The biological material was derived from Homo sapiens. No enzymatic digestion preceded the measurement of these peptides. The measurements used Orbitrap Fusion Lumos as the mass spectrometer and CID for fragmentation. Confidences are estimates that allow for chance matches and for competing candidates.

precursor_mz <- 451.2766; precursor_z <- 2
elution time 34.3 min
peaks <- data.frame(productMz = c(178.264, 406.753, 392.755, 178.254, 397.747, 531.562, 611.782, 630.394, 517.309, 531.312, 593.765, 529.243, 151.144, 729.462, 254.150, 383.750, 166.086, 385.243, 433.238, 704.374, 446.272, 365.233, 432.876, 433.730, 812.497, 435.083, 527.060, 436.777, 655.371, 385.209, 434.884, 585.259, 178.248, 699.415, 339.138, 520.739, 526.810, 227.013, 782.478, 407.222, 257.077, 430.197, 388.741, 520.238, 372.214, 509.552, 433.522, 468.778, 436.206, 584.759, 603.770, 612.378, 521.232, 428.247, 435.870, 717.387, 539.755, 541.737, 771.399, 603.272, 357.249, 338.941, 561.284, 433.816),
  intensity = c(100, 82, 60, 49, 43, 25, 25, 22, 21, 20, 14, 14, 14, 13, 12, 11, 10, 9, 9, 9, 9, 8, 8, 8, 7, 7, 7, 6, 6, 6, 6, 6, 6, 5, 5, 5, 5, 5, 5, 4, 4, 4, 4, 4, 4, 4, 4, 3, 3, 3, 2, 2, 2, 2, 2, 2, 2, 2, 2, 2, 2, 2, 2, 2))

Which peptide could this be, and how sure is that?
ATVLARSIA
Confidence in the match: confident, 99%
Next best: n/a

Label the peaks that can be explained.
b3-18 at 254.15 | a4 at 357.25 | y7^2 at 365.23 | b4 at 385.24 | b8-18^2 at 397.75 | b8^2 at 406.75 | y4 at 446.27 | y5 at 517.31 | b6 at 612.38 | y6 at 630.39 | b7 at 699.42 | y7 at 729.46 | b8 at 812.50

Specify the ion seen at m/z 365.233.
The peak at m/z 365.233 is the ion y7^2, which here means the last 7 residues (VLARSIA), charge 2+.

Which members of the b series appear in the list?
b4, b6, b7 and b8.

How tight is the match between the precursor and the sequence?
Theoretical m/z 451.2769; mass error -0.7 ppm.